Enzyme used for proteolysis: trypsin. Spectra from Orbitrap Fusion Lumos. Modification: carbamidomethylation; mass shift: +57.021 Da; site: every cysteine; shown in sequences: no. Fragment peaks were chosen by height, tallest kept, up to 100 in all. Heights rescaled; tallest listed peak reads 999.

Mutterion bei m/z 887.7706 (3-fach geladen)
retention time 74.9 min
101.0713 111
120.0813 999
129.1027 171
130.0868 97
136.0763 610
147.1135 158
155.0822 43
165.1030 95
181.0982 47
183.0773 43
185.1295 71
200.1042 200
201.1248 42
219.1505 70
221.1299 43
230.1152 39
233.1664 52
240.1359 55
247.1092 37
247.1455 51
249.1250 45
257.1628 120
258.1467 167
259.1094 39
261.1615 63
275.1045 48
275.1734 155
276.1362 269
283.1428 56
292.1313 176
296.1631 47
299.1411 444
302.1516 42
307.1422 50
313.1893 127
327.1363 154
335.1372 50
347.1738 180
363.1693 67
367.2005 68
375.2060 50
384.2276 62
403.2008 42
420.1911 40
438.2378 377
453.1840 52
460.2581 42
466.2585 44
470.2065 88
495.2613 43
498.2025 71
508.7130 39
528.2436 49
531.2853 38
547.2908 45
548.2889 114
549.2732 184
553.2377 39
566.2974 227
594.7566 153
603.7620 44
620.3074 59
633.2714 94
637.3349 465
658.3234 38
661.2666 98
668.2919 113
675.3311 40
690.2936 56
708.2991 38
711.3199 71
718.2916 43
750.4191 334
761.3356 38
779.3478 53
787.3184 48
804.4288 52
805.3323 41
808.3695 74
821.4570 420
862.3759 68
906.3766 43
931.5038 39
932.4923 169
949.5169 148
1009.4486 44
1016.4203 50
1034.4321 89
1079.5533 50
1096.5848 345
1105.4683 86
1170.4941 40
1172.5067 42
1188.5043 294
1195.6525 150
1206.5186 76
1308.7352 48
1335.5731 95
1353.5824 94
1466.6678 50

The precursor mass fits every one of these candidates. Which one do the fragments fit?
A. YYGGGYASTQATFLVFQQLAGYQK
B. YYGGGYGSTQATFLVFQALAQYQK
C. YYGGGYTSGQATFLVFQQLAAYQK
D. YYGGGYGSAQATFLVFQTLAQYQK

(B)

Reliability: 99%
Assignments: 101.0713 imm Q; 120.0813 imm F; 129.1027 y1-H2O; 130.0868 y1-NH3; 136.0763 imm Y; 147.1135 y1; 185.1295 int. AL; 200.1042 int. QA; 219.1505 int. VF-CO; 221.1299 int. TF-CO; 230.1152 int. TQ; 233.1664 int. FL-CO; 247.1455 int. VF; 249.1250 int. TF; 257.1628 y2-H2O; 258.1467 y2-NH3; 261.1615 int. FL; 275.1734 y2; 276.1362 int. FQ; 292.1313 int. QY; 299.1411 a2; 313.1893 int. QAL; 327.1363 b2; 335.1372 int. YGGG; 347.1738 int. FQA; 363.1693 int. AQY; 367.2005 y6-NH3^2; 375.2060 int. VFQ; 384.2276 int. QALA; 420.1911 int. QYQ; 438.2378 y3; 460.2581 int. FQAL; 470.2065 a5; 498.2025 b5; 548.2889 y4-H2O; 549.2732 y4-NH3; 566.2974 y4; 620.3074 y5-NH3; 633.2714 a6; 637.3349 y5; 661.2666 b6; 690.2936 a7; 718.2916 b7; 750.4191 y6; 804.4288 y7-NH3; 821.4570 y7; 906.3766 b9; 932.4923 y8-NH3; 949.5169 y8; 1016.4203 b10-H2O; 1034.4321 b10; 1079.5533 y9-NH3; 1096.5848 y9; 1105.4683 b11; 1188.5043 b12-H2O; 1195.6525 y10; 1206.5186 b12; 1308.7352 y11; 1335.5731 b13-H2O; 1353.5824 b13; 1466.6678 b14